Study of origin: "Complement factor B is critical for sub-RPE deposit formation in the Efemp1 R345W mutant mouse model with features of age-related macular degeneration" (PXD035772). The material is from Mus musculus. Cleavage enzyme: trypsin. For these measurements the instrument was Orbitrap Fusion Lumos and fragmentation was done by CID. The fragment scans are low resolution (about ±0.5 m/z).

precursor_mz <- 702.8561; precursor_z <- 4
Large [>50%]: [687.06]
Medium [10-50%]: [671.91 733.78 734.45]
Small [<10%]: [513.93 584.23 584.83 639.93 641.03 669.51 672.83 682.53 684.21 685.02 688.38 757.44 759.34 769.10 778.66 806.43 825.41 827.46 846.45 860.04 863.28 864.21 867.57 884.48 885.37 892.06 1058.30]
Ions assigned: 671.91: y13++, 733.78: b14++, 684.21: b20+++, 863.28: y17++, 682.53: b6-H2O, 513.93: b9++, 892.06: y18++
Sequence: (tmt)-GSTGPAGIRGPNGDAGRP(ox)GEP(ox)GLM(ox)GPR [long shot]; or (tmt)-GSTGPAGIRGPNGDAGRP(ox)GEP(ox)GLMGP(ox)R [long shot]